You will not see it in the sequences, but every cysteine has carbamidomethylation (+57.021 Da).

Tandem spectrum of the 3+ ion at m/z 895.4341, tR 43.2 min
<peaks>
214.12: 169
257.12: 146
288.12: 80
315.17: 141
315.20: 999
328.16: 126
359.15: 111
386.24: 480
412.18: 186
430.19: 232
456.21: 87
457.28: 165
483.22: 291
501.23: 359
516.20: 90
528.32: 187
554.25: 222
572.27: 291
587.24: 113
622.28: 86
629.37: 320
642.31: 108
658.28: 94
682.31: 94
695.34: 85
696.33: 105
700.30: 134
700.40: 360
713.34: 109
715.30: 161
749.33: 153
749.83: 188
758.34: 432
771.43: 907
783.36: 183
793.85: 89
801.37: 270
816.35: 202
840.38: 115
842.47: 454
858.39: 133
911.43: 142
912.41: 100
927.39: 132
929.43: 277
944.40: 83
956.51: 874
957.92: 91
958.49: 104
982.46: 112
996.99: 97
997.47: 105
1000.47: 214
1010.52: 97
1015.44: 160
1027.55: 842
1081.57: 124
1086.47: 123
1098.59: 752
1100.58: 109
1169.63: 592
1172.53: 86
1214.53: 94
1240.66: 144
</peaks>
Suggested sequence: AAATDAAQTGAAGDASNAAAANAAATAAAPAK - 99%
Monoisotopic mass: 2683.2798 Da
Ion assignments: b3 = 214.12; internal NAA = 257.12; internal ATD = 288.12; b4 = 315.17; y3 = 315.20; internal NAAA = 328.16; internal AATD = 359.15; y4 = 386.24; b5-H2O = 412.18; b5 = 430.19; y5 = 457.28; b6-H2O = 483.22; b6 = 501.23; y6 = 528.32; b7-H2O = 554.25; b7 = 572.27; y7 = 629.37; b8-H2O = 682.31; y8 = 700.40; y9 = 771.43; b9-H2O = 783.36; b9 = 801.37; b10-H2O = 840.38; y10 = 842.47; b10 = 858.39; b11-H2O = 911.43; b11-NH3 = 912.41; b11 = 929.43; y11 = 956.51; b12-H2O = 982.46; b12 = 1000.47; y12-NH3 = 1010.52; y12 = 1027.55; y13-NH3 = 1081.57; y13 = 1098.59; y14 = 1169.63; b14 = 1172.53; y15 = 1240.66

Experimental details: The specimen is from Nasonia vitripennis. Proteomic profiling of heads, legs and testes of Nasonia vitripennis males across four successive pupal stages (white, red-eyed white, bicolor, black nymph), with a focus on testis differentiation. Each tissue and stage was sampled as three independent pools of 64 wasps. Digestion protease: trypsin. Note that the instrument was Q Exactive HF.